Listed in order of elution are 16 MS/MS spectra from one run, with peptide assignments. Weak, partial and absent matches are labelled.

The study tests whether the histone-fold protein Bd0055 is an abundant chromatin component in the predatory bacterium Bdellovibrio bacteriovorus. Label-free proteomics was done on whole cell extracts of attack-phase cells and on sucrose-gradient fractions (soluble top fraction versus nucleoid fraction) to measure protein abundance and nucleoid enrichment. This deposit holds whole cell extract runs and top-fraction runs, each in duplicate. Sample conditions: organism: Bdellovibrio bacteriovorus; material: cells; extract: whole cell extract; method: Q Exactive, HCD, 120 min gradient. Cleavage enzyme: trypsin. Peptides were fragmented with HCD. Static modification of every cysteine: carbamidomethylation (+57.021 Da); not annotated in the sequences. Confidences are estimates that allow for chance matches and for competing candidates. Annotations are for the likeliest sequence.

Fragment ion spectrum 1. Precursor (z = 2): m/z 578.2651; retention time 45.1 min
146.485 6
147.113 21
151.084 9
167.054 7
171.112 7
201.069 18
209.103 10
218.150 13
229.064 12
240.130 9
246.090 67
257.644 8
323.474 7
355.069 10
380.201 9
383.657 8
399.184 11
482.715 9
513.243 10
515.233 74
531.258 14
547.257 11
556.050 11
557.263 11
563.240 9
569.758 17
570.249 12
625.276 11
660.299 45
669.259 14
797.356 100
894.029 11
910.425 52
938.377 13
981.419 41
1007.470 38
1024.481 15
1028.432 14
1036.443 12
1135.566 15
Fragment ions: -
Peptide call: not identified

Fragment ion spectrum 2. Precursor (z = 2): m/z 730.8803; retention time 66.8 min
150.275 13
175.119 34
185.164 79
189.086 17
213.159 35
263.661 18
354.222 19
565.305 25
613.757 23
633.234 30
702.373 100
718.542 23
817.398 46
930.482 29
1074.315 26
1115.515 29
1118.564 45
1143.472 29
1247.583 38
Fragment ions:
- y1 +R, 175.119
- y4 +VQY, 565.305
- y5 +H, 702.373
- y6 +D, 817.398
- y7 +L, 930.482
- y9 +ST, 1118.564
- y10 +E, 1247.583
- b2 +LV, 213.159
- a2, 185.164
- int(ST), 189.086
Peptide call: LVESTLDHVQYR as its M+1 isotope
How sure: 99%
Runners-up: none found

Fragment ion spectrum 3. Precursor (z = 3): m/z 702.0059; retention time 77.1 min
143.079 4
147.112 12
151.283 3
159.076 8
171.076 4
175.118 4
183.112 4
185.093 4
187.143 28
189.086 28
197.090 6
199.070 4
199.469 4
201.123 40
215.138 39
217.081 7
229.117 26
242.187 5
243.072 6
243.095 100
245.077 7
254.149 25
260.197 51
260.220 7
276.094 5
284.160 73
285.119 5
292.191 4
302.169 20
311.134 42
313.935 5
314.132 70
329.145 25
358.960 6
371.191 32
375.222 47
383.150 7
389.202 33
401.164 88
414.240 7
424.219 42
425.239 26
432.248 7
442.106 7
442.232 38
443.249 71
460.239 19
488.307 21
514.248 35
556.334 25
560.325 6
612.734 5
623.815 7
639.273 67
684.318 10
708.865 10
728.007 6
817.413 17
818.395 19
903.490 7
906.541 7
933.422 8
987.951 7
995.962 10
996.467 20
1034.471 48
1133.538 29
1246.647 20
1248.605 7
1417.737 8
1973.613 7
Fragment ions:
- y1 +K, 147.112
- y6, 818.395
- y7 +D, 933.422
- y8 +T, 1034.471
- y9 +V, 1133.538
- y10++ +L, 623.815
- y12++ +GL, 708.865
- y17++, 995.962
- b2 +ID, 229.117
- y3-H2O, 414.240
- a2, 201.123
- y17++ isotope, 996.467
Peptide call: IDENSEGLLVTDEEQREK
How sure: 99%
Runners-up: none found

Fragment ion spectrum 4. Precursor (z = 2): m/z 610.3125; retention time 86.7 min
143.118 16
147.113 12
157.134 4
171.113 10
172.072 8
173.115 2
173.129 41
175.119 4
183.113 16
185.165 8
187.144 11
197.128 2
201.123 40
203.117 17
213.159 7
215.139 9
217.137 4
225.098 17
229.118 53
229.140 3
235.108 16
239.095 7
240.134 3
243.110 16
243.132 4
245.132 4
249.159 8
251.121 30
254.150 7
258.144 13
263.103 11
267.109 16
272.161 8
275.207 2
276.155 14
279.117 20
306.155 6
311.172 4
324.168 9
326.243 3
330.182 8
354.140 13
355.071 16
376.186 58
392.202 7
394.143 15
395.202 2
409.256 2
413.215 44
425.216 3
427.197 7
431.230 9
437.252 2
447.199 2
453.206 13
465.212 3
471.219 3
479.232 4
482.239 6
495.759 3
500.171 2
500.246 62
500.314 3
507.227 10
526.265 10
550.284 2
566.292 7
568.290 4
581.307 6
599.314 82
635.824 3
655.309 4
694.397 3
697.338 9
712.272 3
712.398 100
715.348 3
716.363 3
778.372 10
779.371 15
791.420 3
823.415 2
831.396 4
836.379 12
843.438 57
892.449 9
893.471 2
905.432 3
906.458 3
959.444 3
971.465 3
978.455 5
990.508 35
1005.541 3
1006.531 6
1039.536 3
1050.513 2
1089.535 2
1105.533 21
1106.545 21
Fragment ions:
- y1 +K, 147.113
- y2 +E, 276.155
- y3 +H, 413.215
- y4 +S, 500.246
- y5 +V, 599.314
- y6 +I, 712.398
- y7 +M, 843.438
- y8 +F, 990.508
- y8++, 495.759
- y9 +D, 1105.533
- b2 +LD, 229.118
- b3 +F, 376.186
- b4 +M, 507.227
- y2-H2O, 258.144
- y3-H2O, 395.202
- y4-H2O, 482.239
- y5-H2O, 581.307
- a2, 201.123
- a4, 479.232
- int(IV-CO), 185.165
- int(IV), 213.159
- int(MI-CO), 217.137
- int(SH), 225.098
- int(DF-CO), 235.108
- int(MI), 245.132
- int(FM-CO), 251.121
- int(DF), 263.103
- int(HE), 267.109
- int(FM), 279.117
- int(VSH-H2O), 306.155
- int(VSH), 324.168
- int(SHE), 354.140
- int(FMI), 392.202
- int(DFM), 394.143
- int(MIVS), 431.230
- int(IVSH), 437.252
- int(VSHE), 453.206
- y9 isotope, 1106.545
Peptide call: LDFMIVSHEK as its M+1 isotope
How sure: 99%
Runners-up: none found

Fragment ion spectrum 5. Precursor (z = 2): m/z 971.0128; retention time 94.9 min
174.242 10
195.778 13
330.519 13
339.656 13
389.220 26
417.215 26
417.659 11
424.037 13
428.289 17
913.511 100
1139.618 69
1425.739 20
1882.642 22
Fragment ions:
- y4, 428.289
- y8, 913.511
- y10 +PE, 1139.618
- y13 +SAQ, 1425.739
- b4, 417.215
- a4, 389.220
Peptide call: PVGYVSAQPEPPYQPAIK
How sure: 90%
Runners-up: none found

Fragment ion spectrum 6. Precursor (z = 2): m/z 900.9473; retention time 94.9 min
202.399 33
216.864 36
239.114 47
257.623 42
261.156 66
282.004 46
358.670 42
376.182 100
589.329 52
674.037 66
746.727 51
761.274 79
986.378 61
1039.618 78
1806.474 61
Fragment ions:
- y3 +GGK, 261.156
- y4 +D, 376.182
- y10, 1039.618
- b2 +HT, 239.114
- b6, 761.274
- b8 +PQ, 986.378
Peptide call: HTEYDDPQLIVIDGGK as its M+1 isotope
How sure: 90%
Runners-up: none found

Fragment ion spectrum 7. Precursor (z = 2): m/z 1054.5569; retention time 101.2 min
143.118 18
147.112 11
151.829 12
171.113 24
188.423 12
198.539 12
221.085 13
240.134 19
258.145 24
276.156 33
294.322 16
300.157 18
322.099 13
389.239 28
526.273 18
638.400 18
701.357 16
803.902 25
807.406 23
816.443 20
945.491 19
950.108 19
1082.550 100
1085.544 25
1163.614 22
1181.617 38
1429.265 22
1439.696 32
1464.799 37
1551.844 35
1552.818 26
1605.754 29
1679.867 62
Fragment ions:
- y1 +K, 147.112
- y2 +E, 276.156
- y3 +I, 389.239
- y7, 816.443
- y8 +E, 945.491
- y9 +H, 1082.550
- y10 +V, 1181.617
- y13 +GLL, 1464.799
- y14 +S, 1551.844
- y16 +GA, 1679.867
- b2 +AV, 171.113
- b3 +E, 300.157
- y2-H2O, 258.145
- y10-H2O, 1163.614
- a2, 143.118
Peptide call: AVEQGASGLLVHEENALIEK as its M+1 isotope
How sure: 99%
Runners-up: none found

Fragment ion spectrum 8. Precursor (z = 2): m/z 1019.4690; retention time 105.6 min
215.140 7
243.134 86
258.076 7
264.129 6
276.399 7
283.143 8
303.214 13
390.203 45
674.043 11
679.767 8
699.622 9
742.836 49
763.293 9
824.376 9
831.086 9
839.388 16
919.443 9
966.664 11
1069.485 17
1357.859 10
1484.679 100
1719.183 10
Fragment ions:
- y2 +RK, 303.214
- y6, 839.388
- y12, 1484.679
- y12++, 742.836
- y13++ +Y, 824.376
- b2 +IE, 243.134
- b3 +F, 390.203
- b9, 1069.485
- a2, 215.140
Peptide call: IEFYPGNFTEYEEDRK as its M+1 isotope
How sure: 90%
Runners-up: none found

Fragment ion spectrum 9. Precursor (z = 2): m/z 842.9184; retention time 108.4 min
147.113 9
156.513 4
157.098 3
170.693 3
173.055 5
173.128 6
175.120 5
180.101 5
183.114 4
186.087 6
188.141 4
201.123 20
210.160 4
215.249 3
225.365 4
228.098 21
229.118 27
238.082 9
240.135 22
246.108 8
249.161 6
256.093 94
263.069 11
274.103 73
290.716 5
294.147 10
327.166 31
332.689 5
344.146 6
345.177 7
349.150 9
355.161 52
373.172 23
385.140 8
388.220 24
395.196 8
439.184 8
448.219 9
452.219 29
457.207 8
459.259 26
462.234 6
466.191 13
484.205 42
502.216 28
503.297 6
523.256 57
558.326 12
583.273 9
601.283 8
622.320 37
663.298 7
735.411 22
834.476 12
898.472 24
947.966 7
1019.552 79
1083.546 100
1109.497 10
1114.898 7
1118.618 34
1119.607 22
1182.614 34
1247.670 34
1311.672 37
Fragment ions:
- y1 +K, 147.113
- y2 +M[Oxidation], 294.147
- y3 +T, 395.196
- y4 +G, 452.219
- y5 +A, 523.256
- y6 +V, 622.320
- y7 +I, 735.411
- y8 +Y, 898.472
- y10 +GQ, 1083.546
- y11 +V, 1182.614
- y12 +E, 1311.672
- b2 +DG, 173.055
- b3 +T, 274.103
- b4 +V, 373.172
- b5 +E, 502.216
- b6 +V, 601.283
- y4-CH4SO, 388.220
- y5-CH4SO, 459.259
- y6-CH4SO, 558.326
- y8-CH4SO, 834.476
- y10-CH4SO, 1019.552
- y11-CH4SO, 1118.618
- y12-CH4SO, 1247.670
- b3-H2O, 256.093
- b4-H2O, 355.161
- b5-H2O, 484.205
- b6-H2O, 583.273
- a3, 246.108
- a4, 345.177
- int(VG), 157.098
- int(TV-CO), 173.128
- int(TV-H2O), 183.114
- int(GQ), 186.087
- int(TV), 201.123
- int(VE), 229.118
- int(GQY), 349.150
- int(VGQY), 448.219
- int(GQYI), 462.234
Peptide call: DGTVEVGQYIVAGTM[Oxidation]K as its M+1 isotope
How sure: 99%
Runners-up: none found

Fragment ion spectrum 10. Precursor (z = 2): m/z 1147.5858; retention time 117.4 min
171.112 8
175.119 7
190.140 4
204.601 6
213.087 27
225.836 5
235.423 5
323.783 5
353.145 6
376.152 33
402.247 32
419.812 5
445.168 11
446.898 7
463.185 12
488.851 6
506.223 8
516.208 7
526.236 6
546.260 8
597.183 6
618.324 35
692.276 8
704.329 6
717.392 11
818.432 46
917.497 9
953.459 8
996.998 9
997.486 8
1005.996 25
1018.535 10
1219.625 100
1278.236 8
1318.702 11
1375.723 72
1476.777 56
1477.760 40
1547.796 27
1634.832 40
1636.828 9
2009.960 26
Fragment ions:
- y1 +R, 175.119
- y3 +NL, 402.247
- y5 +TD, 618.324
- y6 +V, 717.392
- y7 +T, 818.432
- y8 +V, 917.497
- y9 +T, 1018.535
- y11 +SN, 1219.625
- y12 +V, 1318.702
- y13 +G, 1375.723
- y14 +T, 1476.777
- y15 +A, 1547.796
- y16 +S, 1634.832
- y19 +PDY, 2009.960
- b2 +VA, 171.112
- y19-NH3++, 996.998
- int(PD), 213.087
- int(PDY), 376.152
- int(PDYS), 463.185
Peptide call: VAIPDYSATGVSNTVTVTDNLR as its M+1 isotope
How sure: 99%
Runners-up: none found

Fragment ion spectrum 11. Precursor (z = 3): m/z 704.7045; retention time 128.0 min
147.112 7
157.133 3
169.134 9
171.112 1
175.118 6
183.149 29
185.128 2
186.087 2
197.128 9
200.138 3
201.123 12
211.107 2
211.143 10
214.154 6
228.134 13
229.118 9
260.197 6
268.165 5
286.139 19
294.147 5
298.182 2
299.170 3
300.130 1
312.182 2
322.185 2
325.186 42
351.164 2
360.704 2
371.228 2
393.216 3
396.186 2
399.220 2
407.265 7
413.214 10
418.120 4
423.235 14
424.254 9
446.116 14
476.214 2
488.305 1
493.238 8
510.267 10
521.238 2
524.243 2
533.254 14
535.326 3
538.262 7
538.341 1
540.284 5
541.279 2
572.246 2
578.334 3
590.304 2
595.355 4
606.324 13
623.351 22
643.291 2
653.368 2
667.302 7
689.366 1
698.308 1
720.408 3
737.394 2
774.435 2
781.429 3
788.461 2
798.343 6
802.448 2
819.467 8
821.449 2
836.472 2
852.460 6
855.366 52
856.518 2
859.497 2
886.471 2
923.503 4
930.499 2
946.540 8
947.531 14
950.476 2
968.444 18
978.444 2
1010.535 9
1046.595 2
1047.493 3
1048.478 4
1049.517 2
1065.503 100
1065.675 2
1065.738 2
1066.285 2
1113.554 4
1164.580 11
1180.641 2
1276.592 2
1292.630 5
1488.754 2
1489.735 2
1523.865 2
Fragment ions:
- y1 +R, 175.118
- y2 +F, 322.185
- y3 +T, 423.235
- y4 +D, 538.262
- y5 +E, 667.302
- y6 +M, 798.343
- y7 +G, 855.366
- y8 +I, 968.444
- y9 +P, 1065.503
- y9++, 533.254
- y10 +V, 1164.580
- y11 +Q, 1292.630
- y13 +PV, 1488.754
- b2 +LN, 228.134
- b3 +A, 299.170
- b4 +N, 413.214
- b5 +P, 510.267
- b6 +I, 623.351
- b7 +P, 720.408
- b8 +V, 819.467
- b9 +Q, 947.531
- b10 +V, 1046.595
- y4-NH3, 521.238
- y8-NH3++, 476.214
- y9-H2O, 1047.493
- y9-NH3, 1048.478
- y9-H2O++, 524.243
- b2-NH3, 211.107
- b4-NH3, 396.186
- b5-NH3, 493.238
- b6-NH3, 606.324
- b8-NH3, 802.448
- b9-NH3, 930.499
- a2, 200.138
- a6, 595.355
- int(PV-CO), 169.134
- int(IG), 171.112
- int(PI-CO), 183.149
- int(NA), 186.087
- int(PV), 197.128
- int(PI), 211.143
- int(PIG), 268.165
- int(NAN), 300.130
- int(NPI), 325.186
- int(PIPV), 407.265
- int(PVQV), 424.254
- int(PIPVQ), 535.326
Peptide call: LNANPIPVQVPIGMEDTFR as its M+1 isotope
How sure: 99%
Runners-up: none found

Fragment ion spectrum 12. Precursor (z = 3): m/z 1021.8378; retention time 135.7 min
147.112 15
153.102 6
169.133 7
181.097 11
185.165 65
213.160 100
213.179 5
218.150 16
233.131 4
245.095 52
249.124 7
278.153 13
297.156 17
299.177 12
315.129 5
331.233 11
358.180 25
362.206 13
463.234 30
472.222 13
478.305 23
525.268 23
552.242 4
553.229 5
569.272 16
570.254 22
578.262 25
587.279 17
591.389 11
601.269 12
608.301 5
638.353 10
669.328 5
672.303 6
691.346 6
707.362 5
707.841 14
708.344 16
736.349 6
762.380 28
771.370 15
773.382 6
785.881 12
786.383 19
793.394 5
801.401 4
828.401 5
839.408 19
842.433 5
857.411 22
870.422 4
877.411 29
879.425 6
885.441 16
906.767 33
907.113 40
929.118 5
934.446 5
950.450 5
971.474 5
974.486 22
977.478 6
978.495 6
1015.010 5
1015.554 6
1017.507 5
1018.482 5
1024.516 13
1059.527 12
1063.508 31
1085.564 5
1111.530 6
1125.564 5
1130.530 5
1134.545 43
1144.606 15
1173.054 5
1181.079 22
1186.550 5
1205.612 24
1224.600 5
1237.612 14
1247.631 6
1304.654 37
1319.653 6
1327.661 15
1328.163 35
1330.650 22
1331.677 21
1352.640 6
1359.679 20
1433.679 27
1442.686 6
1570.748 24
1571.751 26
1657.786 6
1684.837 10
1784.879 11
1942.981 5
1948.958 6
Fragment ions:
- y1 +K, 147.112
- y2 +M, 278.153
- y4 +NA, 463.234
- y5 +D, 578.262
- y6 +I, 691.346
- y7 +A, 762.380
- y8 +D, 877.411
- y10 +SV, 1063.508
- y11 +A, 1134.545
- y12 +I, 1247.631
- y13 +G, 1304.654
- y14 +E, 1433.679
- y15 +H, 1570.748
- y15++, 785.881
- y16++ +L, 842.433
- y17 +T, 1784.879
- y18++ +Y, 974.486
- y20++ +AV, 1059.527
- y22++ +NE, 1181.079
- y23++ +I, 1237.612
- y25++ +PM[Oxidation], 1359.679
- y26+++ +M, 950.450
- b2 +VL, 213.160
- b15++, 879.425
- y14-H2O++, 708.344
- y19-H2O++, 1015.010
- y25-CH4SO++, 1327.661
- b15-H2O++, 870.422
- a2, 185.165
- int(PM[Oxidation]), 245.095
- int(NEA), 315.129
- int(PM[Oxidation]I), 358.180
- int(PM[Oxidation]IN), 472.222
- int(PM[Oxidation]INE), 601.269
- int(PM[Oxidation]INEA), 672.303
- y15++ isotope, 786.383
- y25-CH4SO++ isotope, 1328.163
- y15 isotope, 1571.751
Peptide call: VLMPM[Oxidation]INEAVYTLHEGIASVDAIDNAMK as its M+2 isotope
How sure: 90%
Runners-up: VLM[Oxidation]PMINEAVYTLHEGIASVDAIDNAMK as its M+2 isotope (prob. 5%)
Localization is not certain.

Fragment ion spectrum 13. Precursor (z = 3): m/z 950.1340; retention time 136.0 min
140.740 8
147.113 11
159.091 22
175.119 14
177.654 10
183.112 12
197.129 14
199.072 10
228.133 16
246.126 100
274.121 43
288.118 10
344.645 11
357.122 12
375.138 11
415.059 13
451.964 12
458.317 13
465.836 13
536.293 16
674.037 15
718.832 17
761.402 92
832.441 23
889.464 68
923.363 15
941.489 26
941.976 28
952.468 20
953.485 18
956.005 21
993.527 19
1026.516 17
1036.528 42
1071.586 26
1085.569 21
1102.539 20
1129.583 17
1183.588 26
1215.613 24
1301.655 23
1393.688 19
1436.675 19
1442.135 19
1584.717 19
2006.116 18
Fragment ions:
- y1 +K, 147.113
- y7, 761.402
- y8 +A, 832.441
- y9 +G, 889.464
- y10 +F, 1036.528
- y11 +F, 1183.588
- b2 +CL, 274.121
- b7, 952.468
- b12++, 718.832
- y13-NH3, 1393.688
- a2, 246.126
- int(IN), 228.133
Peptide call: CLFDFIRPDSGQINFFGAPLTSESK as its M+2 isotope
How sure: 90%
Runners-up: none found

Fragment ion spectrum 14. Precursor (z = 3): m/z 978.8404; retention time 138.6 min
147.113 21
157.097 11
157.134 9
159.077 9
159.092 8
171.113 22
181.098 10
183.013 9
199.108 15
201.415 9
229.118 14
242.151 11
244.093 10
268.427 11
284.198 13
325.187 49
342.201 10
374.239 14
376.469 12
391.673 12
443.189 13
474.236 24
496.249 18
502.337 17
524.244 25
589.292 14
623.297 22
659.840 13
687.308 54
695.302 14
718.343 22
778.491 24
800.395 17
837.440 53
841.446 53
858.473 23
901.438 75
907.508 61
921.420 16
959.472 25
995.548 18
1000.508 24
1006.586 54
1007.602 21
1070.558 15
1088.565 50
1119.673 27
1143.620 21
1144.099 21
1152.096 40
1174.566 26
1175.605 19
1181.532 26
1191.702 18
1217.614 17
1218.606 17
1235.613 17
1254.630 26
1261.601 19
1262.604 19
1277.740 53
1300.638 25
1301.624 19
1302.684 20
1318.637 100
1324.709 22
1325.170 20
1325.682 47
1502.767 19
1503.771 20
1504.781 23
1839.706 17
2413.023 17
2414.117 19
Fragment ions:
- y1 +K, 147.113
- y4 +EM[Oxidation]T, 524.244
- y5 +Y, 687.308
- y6 +L, 800.395
- y7 +T, 901.438
- y8 +V, 1000.508
- y10 +SS, 1174.566
- y11 +S, 1261.601
- y12 +G, 1318.637
- y21++, 1152.096
- b2 +LG, 171.113
- b3 +I, 284.198
- b8, 858.473
- b10 +PD, 1070.558
- b11 +F, 1217.614
- b14 +TLA, 1502.767
- y7-CH4SO, 837.440
- y12-CH4SO, 1254.630
- y23-NH3++, 1235.613
- b8-NH3, 841.446
- b12-H2O, 1300.638
- b12-NH3, 1301.624
- int(ALG), 242.151
- int(PLN), 325.187
- y11 isotope, 1262.604
- b14 isotope, 1503.771
- b14 2nd isotope, 1504.781
Peptide call: LGIYSPLNPDFTLALGSSSVTLYEM[Oxidation]TK as its M+1 isotope
How sure: 90%
Runners-up: none found

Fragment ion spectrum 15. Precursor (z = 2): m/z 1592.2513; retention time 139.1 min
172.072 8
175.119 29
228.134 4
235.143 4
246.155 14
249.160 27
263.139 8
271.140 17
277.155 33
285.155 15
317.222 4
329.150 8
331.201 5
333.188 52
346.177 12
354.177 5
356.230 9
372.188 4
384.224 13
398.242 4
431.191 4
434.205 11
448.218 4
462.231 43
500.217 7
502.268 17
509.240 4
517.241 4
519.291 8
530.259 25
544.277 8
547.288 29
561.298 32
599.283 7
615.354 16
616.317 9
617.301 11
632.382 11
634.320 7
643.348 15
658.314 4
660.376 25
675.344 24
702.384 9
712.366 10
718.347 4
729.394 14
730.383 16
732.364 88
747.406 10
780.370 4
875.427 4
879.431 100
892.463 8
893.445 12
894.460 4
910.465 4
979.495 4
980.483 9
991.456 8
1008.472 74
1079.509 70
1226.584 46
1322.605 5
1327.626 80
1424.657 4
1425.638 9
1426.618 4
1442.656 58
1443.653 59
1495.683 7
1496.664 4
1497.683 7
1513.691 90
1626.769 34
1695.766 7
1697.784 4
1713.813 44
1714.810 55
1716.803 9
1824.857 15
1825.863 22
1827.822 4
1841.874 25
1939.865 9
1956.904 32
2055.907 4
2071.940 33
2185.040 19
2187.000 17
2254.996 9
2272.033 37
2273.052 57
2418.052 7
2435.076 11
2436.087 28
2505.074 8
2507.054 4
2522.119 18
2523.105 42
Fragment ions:
- y1 +R, 175.119
- y2 +A, 246.155
- y3 +S, 333.188
- y4 +E, 462.231
- y5 +V, 561.298
- y6 +N, 675.344
- y7 +G, 732.364
- y8 +F, 879.431
- y9 +E, 1008.472
- y10 +A, 1079.509
- y11 +F, 1226.584
- y12 +T, 1327.626
- y13 +D, 1442.656
- y14 +A, 1513.691
- y15 +L, 1626.769
- y16 +S, 1713.813
- y17 +Q, 1841.874
- y18 +D, 1956.904
- y19 +D, 2071.940
- y20 +L, 2185.040
- y21 +S, 2272.033
- y22 +Y, 2435.076
- y23 +S, 2522.119
- b2 +IY, 277.155
- b5 +VGN, 547.288
- b6 +L, 660.376
- b7 +S, 747.406
- b8 +Y, 910.465
- y5-NH3, 544.277
- y6-NH3, 658.314
- y9-NH3, 991.456
- y13-H2O, 1424.657
- y13-NH3, 1425.638
- y14-H2O, 1495.683
- y14-NH3, 1496.664
- y17-NH3, 1824.857
- y18-NH3, 1939.865
- y21-NH3, 2254.996
- y22-NH3, 2418.052
- y23-NH3, 2505.074
- b5-NH3, 530.259
- b6-NH3, 643.348
- b7-H2O, 729.394
- b7-NH3, 730.383
- b8-H2O, 892.463
- b8-NH3, 893.445
- b9-H2O, 979.495
- b9-NH3, 980.483
- b12-H2O, 1322.605
- a2, 249.160
- a5, 519.291
- int(GN), 172.072
- int(NL), 228.134
- int(YV-CO), 235.143
- int(YV), 263.139
- int(VGN), 271.140
- int(GNL), 285.155
- int(GNLS), 372.188
- int(VGNL), 384.224
- int(YVGN), 434.205
- y13 isotope, 1443.653
- y16 isotope, 1714.810
- y17-NH3 isotope, 1825.863
- y21 isotope, 2273.052
- y22 isotope, 2436.087
- y23 isotope, 2523.105
Peptide call: IYVGNLSYSLDDQSLADTFAEFGNVESAR as its M+2 isotope
How sure: 99%
Runners-up: none found

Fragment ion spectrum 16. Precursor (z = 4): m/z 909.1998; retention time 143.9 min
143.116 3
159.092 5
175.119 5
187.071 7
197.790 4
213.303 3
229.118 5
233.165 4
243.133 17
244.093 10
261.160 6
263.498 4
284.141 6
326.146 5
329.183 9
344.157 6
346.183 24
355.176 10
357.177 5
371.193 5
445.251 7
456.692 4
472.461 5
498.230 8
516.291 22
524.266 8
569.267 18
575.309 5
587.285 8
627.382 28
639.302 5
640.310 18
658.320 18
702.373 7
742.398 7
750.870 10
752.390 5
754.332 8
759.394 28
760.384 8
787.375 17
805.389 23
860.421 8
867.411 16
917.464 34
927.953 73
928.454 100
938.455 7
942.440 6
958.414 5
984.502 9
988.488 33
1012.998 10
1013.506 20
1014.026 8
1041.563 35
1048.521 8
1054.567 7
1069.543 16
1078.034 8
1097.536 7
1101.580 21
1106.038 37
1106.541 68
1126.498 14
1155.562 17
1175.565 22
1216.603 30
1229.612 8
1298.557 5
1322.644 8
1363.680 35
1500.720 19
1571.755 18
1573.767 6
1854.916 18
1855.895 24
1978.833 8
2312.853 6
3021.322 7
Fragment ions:
- y1 +R, 175.119
- y3 +GN, 346.183
- y4 +V, 445.251
- y5 +A, 516.291
- y6 +W, 702.373
- y7 +G, 759.394
- y8 +T, 860.421
- y9 +G, 917.464
- y10 +A, 988.488
- y11 +I, 1101.580
- y12 +D, 1216.603
- y13 +F, 1363.680
- y14 +H, 1500.720
- y14++, 750.870
- y15 +A, 1571.755
- y17 +PW, 1854.916
- y17++, 927.953
- y18++ +I, 984.502
- y19++ +G, 1012.998
- y21++ +GE, 1106.038
- y22++ +V, 1155.562
- b5, 344.157
- b8 +TAA, 587.285
- b9 +A, 658.320
- b10 +F, 805.389
- b13 +LEQ, 1175.565
- b14 +F, 1322.644
- y21-NH3++, 1097.536
- b5-H2O, 326.146
- b7-H2O, 498.230
- b8-H2O, 569.267
- b9-H2O, 640.310
- b10-H2O, 787.375
- int(GE), 187.071
- int(DI), 229.118
- int(FL-CO), 233.165
- int(LE), 243.133
- int(GEG), 244.093
- int(FL), 261.160
- int(PW), 284.141
- int(PWA), 355.176
- int(GEGI), 357.177
- int(LEQ), 371.193
- int(PWAHF), 639.302
- int(PWAHFD), 754.332
- immonium W, 159.092
- y17++ isotope, 928.454
- y19++ isotope, 1013.506
- y21++ isotope, 1106.541
Peptide call: GAGSATAAAFLEQFVGEGIPWAHFDIAGTGWAVGNR as its M+2 isotope
How sure: 99%
Runners-up: none found